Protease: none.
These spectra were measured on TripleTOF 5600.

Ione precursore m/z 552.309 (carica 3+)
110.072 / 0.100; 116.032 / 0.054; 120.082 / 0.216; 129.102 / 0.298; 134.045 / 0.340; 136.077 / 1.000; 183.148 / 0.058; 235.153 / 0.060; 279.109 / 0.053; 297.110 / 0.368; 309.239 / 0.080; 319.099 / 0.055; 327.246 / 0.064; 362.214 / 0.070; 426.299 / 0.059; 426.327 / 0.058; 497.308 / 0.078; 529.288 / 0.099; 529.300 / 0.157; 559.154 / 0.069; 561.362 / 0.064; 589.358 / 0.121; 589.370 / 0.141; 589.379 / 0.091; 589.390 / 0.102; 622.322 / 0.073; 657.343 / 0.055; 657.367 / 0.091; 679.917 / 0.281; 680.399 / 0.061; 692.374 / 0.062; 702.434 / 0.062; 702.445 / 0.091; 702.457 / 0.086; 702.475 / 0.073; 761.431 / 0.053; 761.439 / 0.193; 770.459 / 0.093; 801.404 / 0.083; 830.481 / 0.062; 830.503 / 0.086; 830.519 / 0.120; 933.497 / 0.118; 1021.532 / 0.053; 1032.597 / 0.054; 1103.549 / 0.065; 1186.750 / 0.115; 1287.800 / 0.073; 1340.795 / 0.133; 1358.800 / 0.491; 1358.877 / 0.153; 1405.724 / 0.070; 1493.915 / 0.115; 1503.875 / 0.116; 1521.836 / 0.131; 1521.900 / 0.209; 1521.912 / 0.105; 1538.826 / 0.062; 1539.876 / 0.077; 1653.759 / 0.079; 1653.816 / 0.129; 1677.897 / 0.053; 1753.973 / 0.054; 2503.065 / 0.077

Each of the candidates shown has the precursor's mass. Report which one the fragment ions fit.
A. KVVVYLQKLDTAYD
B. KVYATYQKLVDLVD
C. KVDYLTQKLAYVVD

A; KVVVYLQKLDTAYD. Matched b and y ions by option: 13 for A, 3 for B and 3 for C.

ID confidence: secure
Assignments: y1-18 at 116.032 | y1 at 134.045 | immonium Y at 136.077 | y2 at 297.110 | b3-18 at 309.239 | b3 at 327.246 | int VVY at 362.214 | b4 at 426.299 | b5 at 589.370 | b12^2 at 679.917 | b6 at 702.457 | b13^2 at 761.439 | b7 at 830.519 | b10 at 1186.750 | b11 at 1287.800 | b12-18 at 1340.795 | b12 at 1358.800 | b13-18 at 1503.875 | b13 at 1521.836